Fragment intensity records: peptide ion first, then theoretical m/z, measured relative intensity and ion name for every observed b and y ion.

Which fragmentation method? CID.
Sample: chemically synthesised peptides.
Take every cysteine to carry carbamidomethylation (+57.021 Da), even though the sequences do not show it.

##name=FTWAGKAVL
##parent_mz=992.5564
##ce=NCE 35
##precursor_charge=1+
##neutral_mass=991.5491
(430.302 2) = y4
(435.203 3) = b3
(487.324 4) = y5
(506.240 8) = b4
(558.361 3) = y6
(563.261 4) = b5
(691.356 18) = b6
(744.440 22) = y7
(762.393 53) = b7
(845.488 1) = y8
(861.462 100) = b8

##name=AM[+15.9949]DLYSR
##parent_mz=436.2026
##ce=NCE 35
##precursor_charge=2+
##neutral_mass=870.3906
(175.119 2) = y1
(219.080 13) = b2
(262.151 13) = y2
(327.166 1) = y5++
(334.107 18) = b3
(400.684 17) = y6++
(425.214 30) = y3
(447.191 8) = b4
(538.298 16) = y4
(610.254 4) = b5
(653.325 100) = y5
(697.286 1) = b6
(800.361 1) = y6

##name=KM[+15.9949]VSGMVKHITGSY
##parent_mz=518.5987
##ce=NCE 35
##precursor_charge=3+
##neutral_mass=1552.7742
(182.081 22) = y1
(188.107 1) = b3++
(260.133 1) = b5++
(269.113 10) = y2
(276.138 1) = b2
(325.654 1) = b6++
(326.135 4) = y3
(339.166 1) = y6++
(375.188 3) = b7++
(375.206 3) = b3
(403.214 3) = y7++
(427.182 11) = y4
(439.235 2) = b8++
(452.748 32) = y8++
(462.238 3) = b4
(519.260 1) = b5
(540.266 3) = y5
(546.779 1) = y10++
(564.307 24) = b10++
(590.295 3) = y11++
(614.831 19) = b11++
(639.829 9) = y12++
(643.341 23) = b12++
(650.300 13) = b6
(677.325 18) = y6
(686.857 100) = b13++
(713.347 38) = y13++
(749.368 9) = b7
(805.420 7) = y7
(877.463 1) = b8
(904.489 2) = y8
(1014.522 1) = b9
(1035.529 1) = y9
(1092.551 1) = y10
(1127.606 1) = b10
(1179.583 1) = y11
(1228.654 1) = b11

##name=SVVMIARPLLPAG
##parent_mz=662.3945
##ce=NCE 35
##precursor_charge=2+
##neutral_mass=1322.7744
(187.108 1) = b2
(244.129 35) = y3
(286.176 3) = b3
(357.213 5) = y4
(362.229 1) = y7++
(379.223 1) = b7++
(417.217 4) = b4
(454.290 1) = y9++
(470.297 1) = y5
(484.292 1) = b9++
(519.810 1) = y10++
(530.301 8) = b5
(540.834 5) = b10++
(567.350 33) = y6
(569.344 5) = y11++
(589.360 11) = b11++
(601.338 8) = b6
(618.878 1) = y12++
(624.878 23) = b12++
(723.451 16) = y7
(757.439 42) = b7
(794.488 21) = y8
(854.492 1) = b8
(907.572 7) = y9
(967.576 8) = b9
(1038.613 4) = y10
(1080.660 100) = b10
(1137.681 1) = y11

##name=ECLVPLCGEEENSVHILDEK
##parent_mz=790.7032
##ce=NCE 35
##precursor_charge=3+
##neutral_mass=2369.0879
(276.155 1) = y2
(290.081 1) = b2
(309.179 1) = y5++
(391.182 1) = y3
(403.165 3) = b3
(427.243 1) = y7++
(502.233 3) = b4
(504.266 1) = y4
(527.780 1) = y9++
(592.301 1) = y10++
(599.286 1) = b5
(617.350 1) = y5
(656.823 2) = y11++
(712.370 1) = b6
(749.855 2) = y13++
(754.409 2) = y6
(829.870 3) = y14++
(853.478 1) = y7
(872.400 1) = b7
(877.380 1) = b15++
(886.412 1) = y15++
(929.422 1) = b8
(934.938 100) = y16++
(940.510 1) = y8
(984.473 14) = y17++
(990.464 1) = b17++
(1041.015 13) = y18++
(1047.977 3) = b18++
(1054.553 1) = y9
(1058.464 1) = b9
(1112.498 1) = b19++
(1183.595 1) = y10
(1312.638 1) = y11
(1316.550 1) = b11
(1430.593 1) = b12
(1441.681 1) = y12
(1498.702 1) = y13
(1517.625 1) = b13
(1616.693 1) = b14
(1658.733 1) = y14
(1771.817 1) = y15
(1868.870 1) = y16

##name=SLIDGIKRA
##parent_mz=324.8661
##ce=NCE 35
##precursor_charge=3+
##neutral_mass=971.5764
(201.123 19) = b2
(244.171 1) = y4++
(246.156 6) = y2
(272.682 5) = y5++
(314.207 1) = b3
(330.195 1) = y6++
(374.251 1) = y3
(386.737 100) = y7++
(429.234 1) = b4
(442.272 1) = b8++
(443.279 6) = y8++
(486.256 1) = b5
(487.335 1) = y4
(544.357 1) = y5
(659.383 1) = y6

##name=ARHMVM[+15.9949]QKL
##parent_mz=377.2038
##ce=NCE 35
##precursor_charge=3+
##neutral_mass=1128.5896
(132.102 9) = y1
(183.106 4) = b3++
(228.146 5) = b2
(248.626 13) = b4++
(260.197 4) = y2
(268.149 1) = y4++
(298.160 23) = b5++
(317.683 9) = y5++
(365.204 100) = b3
(371.678 91) = b6++
(383.204 3) = y6++
(388.255 3) = y3
(435.707 18) = b7++
(451.733 4) = y7++
(496.245 23) = b4
(499.755 31) = b8++
(529.784 1) = y8++
(535.291 38) = y4
(595.313 8) = b5
(634.359 9) = y5
(742.349 2) = b6
(765.400 2) = y6
(870.407 2) = b7

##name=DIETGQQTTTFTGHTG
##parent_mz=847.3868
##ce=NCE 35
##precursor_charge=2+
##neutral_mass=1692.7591
(314.146 8) = y3
(358.161 16) = b3
(371.167 27) = y4
(411.193 3) = y8++
(459.209 29) = b4
(472.215 77) = y5
(516.230 11) = b5
(525.746 2) = y10++
(589.775 3) = y11++
(618.286 7) = y12++
(619.283 76) = y6
(644.289 32) = b6
(668.810 98) = y13++
(720.331 79) = y7
(733.331 98) = y14++
(759.347 17) = b14++
(772.347 100) = b7
(789.873 17) = y15++
(809.871 27) = b15++
(821.379 97) = y8
(873.395 30) = b8
(922.427 99) = y9
(974.443 27) = b9
(1050.485 72) = y10
(1075.490 34) = b10
(1178.544 31) = y11
(1222.559 39) = b11
(1235.565 69) = y12
(1323.606 25) = b12
(1336.613 58) = y13
(1380.628 2) = b13
(1465.655 7) = y14
(1517.687 1) = b14

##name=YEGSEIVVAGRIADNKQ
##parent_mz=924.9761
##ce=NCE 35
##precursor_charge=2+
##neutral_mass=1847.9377
(275.171 2) = y2
(293.113 5) = b2
(350.135 7) = b3
(389.214 35) = y3
(437.167 3) = b4
(451.246 1) = y8++
(504.241 10) = y4
(536.299 2) = y10++
(566.209 7) = b5
(575.278 9) = y5
(581.299 2) = b11++
(642.375 5) = y12++
(673.359 4) = b13++
(679.293 17) = b6
(688.362 10) = y6
(750.412 10) = y14++
(778.923 51) = y15++
(787.894 5) = b15++
(843.444 53) = y16++
(844.464 16) = y7
(851.942 47) = b16++
(877.430 13) = b8
(901.485 66) = y8
(948.467 10) = b9
(972.522 88) = y9
(1005.489 2) = b10
(1071.591 83) = y10
(1161.590 24) = b11
(1170.659 66) = y11
(1274.674 22) = b12
(1283.743 21) = y12
(1345.711 44) = b13
(1412.786 5) = y13
(1460.738 100) = b14
(1499.818 1) = y14
(1556.839 4) = y15
(1574.781 14) = b15
(1685.882 1) = y16
(1702.876 3) = b16